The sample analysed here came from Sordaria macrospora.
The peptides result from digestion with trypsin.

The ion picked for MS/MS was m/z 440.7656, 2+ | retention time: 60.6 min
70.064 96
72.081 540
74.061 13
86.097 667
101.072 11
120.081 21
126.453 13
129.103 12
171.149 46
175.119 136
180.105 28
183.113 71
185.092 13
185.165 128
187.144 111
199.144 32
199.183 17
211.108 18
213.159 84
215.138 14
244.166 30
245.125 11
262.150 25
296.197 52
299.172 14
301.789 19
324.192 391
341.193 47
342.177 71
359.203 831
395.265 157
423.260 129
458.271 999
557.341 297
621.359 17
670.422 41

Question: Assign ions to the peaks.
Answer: 70.064 (immonium P) | 72.081 (immonium V) | 86.097 (immonium L/I) | 101.072 (immonium Q) | 171.149 (internal-VV-CO) | 175.119 (y1) | 183.113 (a2) | 185.092 (internal-PS) | 185.165 (internal-VL-CO) | 199.144 (internal-VV) | 211.108 (b2) | 213.159 (internal-VL) | 245.125 (y2-NH3) | 262.150 (y2) | 296.197 (a3) | 324.192 (b3) | 341.193 (y3-H2O) | 342.177 (y3-NH3) | 359.203 (y3) | 395.265 (a4) | 423.260 (b4) | 458.271 (y4) | 557.341 (y5) | 670.422 (y6)

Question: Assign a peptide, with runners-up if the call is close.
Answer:
  [Gln->pyro-Glu]-QVLVVPSR, 0.99